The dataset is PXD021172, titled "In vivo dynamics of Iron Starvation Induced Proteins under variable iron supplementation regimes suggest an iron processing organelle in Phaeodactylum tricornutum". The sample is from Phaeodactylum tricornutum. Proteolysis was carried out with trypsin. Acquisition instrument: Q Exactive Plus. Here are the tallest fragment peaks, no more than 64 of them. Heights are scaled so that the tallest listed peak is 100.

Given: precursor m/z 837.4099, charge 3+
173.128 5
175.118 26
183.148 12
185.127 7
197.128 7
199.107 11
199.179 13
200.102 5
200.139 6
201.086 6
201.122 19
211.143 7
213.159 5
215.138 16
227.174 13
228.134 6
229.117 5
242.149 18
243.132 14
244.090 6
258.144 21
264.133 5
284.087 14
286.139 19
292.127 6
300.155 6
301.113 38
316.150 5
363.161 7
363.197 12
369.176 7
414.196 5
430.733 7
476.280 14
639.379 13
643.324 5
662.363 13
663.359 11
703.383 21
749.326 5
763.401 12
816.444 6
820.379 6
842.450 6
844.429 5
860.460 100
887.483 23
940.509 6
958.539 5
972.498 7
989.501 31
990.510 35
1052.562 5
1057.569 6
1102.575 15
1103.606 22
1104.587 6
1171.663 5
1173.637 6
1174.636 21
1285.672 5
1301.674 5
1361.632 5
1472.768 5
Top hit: GNEIC(cam)FGNFGLQALEPTWITSR - 0.99
Modifications: carbamidomethylation on C5
Molecular formula: C112H168N30O34S
Bond coverage: 11 of 21
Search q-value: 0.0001
From protein: Large ribosomal subunit protein uL16c (rpl16, A0T0I6)
Location: 24-45
Taxon: Phaeodactylum tricornutum
Precursor neutral mass: 2509.208 Da
Order not fixed by the main ion series: G1-E3, C5-L11, Q12-A13, T20-S21
Annotation: 175.12 [y1], 284.09 [b3-NH3], 301.11 [b3], 363.20 [y3], 414.20 [b4], 430.73 [y7 2+], 476.28 [y4], 662.36 [y5], 763.40 [y6], 842.45 [y7-H2O], 860.46 [y7], 989.50 [y8], 990.51 [y8 13C], 1102.58 [y9], 1301.67 [y11]